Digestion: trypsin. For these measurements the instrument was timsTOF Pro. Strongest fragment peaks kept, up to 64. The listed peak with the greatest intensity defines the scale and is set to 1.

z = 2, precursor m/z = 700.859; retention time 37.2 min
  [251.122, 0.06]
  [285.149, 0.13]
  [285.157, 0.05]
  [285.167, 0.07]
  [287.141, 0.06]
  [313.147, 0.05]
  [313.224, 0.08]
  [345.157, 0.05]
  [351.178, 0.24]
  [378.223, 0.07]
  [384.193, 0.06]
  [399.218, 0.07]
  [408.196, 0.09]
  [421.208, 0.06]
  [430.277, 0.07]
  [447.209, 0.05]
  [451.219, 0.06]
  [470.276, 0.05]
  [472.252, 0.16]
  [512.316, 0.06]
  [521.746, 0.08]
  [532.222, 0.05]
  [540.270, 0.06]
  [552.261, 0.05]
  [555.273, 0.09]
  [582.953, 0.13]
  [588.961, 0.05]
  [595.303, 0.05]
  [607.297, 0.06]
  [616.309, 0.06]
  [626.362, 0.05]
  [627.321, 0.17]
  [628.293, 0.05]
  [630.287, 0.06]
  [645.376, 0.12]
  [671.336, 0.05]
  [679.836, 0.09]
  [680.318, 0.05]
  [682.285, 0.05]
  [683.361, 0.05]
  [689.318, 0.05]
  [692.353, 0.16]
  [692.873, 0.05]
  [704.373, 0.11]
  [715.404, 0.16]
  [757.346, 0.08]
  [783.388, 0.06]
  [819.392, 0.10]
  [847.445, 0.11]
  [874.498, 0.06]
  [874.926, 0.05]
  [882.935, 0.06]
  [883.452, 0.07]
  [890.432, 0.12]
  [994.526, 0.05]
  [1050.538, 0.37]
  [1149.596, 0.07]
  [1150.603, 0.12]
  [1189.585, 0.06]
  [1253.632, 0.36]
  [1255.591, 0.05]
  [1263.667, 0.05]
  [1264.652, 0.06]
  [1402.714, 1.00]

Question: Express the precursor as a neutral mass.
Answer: 1399.703 Da, which is the difference m/z − 1.00728 multiplied by 2.

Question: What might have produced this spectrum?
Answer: HNVGFMAVDALAR
Conf.: confident

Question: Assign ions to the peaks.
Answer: 351.178 -> b3; 408.196 -> b4; 430.277 -> y4; 521.746 -> b10(2+); 555.273 -> b5; 626.362 -> y6-H2O; 692.353 -> prec-NH3(2+); 715.404 -> y7; 757.346 -> b7; 1050.538 -> y10; 1149.596 -> y11; 1263.667 -> y12

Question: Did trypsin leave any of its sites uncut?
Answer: None were missed.

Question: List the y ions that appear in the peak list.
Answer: y4, y7, y10, y11 and y12.